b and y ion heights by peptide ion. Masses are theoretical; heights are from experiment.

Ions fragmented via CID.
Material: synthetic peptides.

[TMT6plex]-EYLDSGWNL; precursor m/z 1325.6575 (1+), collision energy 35
522.276 | 14 = b2 / 635.360 | 17 = b3 / 750.387 | 100 = b4 / 837.419 | 20 = b5 / 894.441 | 32 = b6 / 967.452 | 3 = y8 / 1080.520 | 51 = b7 / 1194.563 | 61 = b8

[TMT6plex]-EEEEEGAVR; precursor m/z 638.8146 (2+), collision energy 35
274.187 | 3 = y2 / 330.669 | 4 = y6++ / 345.224 | 5 = y3 / 359.213 | 20 = b1 / 395.190 | 3 = y7++ / 402.246 | 100 = y4 / 459.712 | 4 = y8++ / 488.255 | 39 = b2 /
531.289 | 75 = y5 / 617.298 | 85 = b3 / 660.331 | 30 = y6 / 746.341 | 67 = b4 / 789.374 | 25 = y7 / 875.383 | 78 = b5 / 918.416 | 31 = y8 / 932.405 | 32 = b6 /
1003.442 | 66 = b7 / 1102.510 | 44 = b8

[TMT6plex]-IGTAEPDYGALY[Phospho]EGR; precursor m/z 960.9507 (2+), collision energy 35
343.254 | 10 = b1 / 361.183 | 2 = y3 / 400.276 | 4 = b2 / 501.323 | 10 = b3 / 572.361 | 13 = b4 / 604.213 | 6 = y4 / 701.403 | 71 = b5 / 717.297 | 7 = y5 /
788.334 | 6 = y6 / 789.827 | 2 = y14++ / 798.456 | 2 = b6 / 845.355 | 13 = y7 / 913.483 | 90 = b7 / 1008.419 | 100 = y8 / 1076.546 | 7 = b8 / 1123.446 | 5 = y9 /
1133.568 | 7 = b9 / 1204.605 | 10 = b10 / 1220.498 | 71 = y10 / 1317.689 | 9 = b11 / 1349.541 | 1 = y11 / 1420.578 | 7 = y12 / 1521.626 | 2 = y13 / 1560.719 | 7 = b12 /
1578.647 | 11 = y14 / 1689.761 | 5 = b13 / 1746.782 | 3 = b14

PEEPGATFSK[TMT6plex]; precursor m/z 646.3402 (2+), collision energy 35
227.103 | 14 = b2 / 356.145 | 42 = b3 / 376.276 | 11 = y1 / 420.245 | 5 = y6++ / 453.198 | 2 = b4 / 463.308 | 25 = y2 / 468.771 | 34 = y7++ / 510.219 | 6 = b5 /
533.293 | 16 = y8++ / 581.257 | 15 = b6 / 610.376 | 29 = y3 / 682.304 | 8 = b7 / 711.424 | 31 = y4 / 782.461 | 6 = y5 / 829.373 | 7 = b8 / 839.482 | 6 = y6 /
916.405 | 6 = b9 / 936.535 | 100 = y7 / 1065.578 | 7 = y8

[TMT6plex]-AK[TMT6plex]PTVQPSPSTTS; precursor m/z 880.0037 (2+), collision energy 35
492.230 | 26 = y5 / 542.350 | 32 = b6++ / 579.262 | 2 = y6 / 590.876 | 5 = b7++ / 634.392 | 29 = b8++ / 658.465 | 29 = b2 / 676.315 | 31 = y7 / 682.919 | 2 = b9++ /
726.435 | 21 = b10++ / 755.518 | 2 = b3 / 776.959 | 15 = b11++ / 804.373 | 10 = y8 / 827.482 | 29 = b12++ / 856.566 | 7 = b4 / 955.634 | 34 = b5 / 1083.693 | 100 = b6 /
1101.542 | 9 = y11 / 1267.777 | 36 = b8 / 1458.800 | 1 = y12

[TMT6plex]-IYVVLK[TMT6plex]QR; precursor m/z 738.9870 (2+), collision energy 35
303.178 | 3 = y2 / 343.254 | 42 = b1 / 486.332 | 3 = y6++ / 506.318 | 35 = b2 / 567.863 | 11 = y7++ / 587.902 | 20 = b6++ / 605.386 | 35 = b3 / 651.931 | 28 = b7++ /
660.435 | 100 = y3 / 704.454 | 28 = b4 / 773.519 | 24 = y4 / 817.539 | 17 = b5 / 872.588 | 35 = y5 / 971.656 | 30 = y6 / 1134.720 | 95 = y7 / 1174.796 | 7 = b6 /
1302.855 | 24 = b7

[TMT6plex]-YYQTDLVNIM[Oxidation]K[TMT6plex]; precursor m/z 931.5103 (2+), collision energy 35
376.276 | 2 = y1 / 393.234 | 1 = b1 / 556.297 | 1 = b2 / 684.355 | 2 = b3 / 750.438 | 2 = y4 / 785.403 | 2 = b4 / 849.507 | 1 = y5 / 900.430 | 100 = b5 /
962.591 | 3 = y6 / 1013.514 | 2 = b6 / 1112.583 | 3 = b7 / 1226.625 | 1 = b8 / 1339.710 | 2 = b9 / 1469.787 | 1 = y10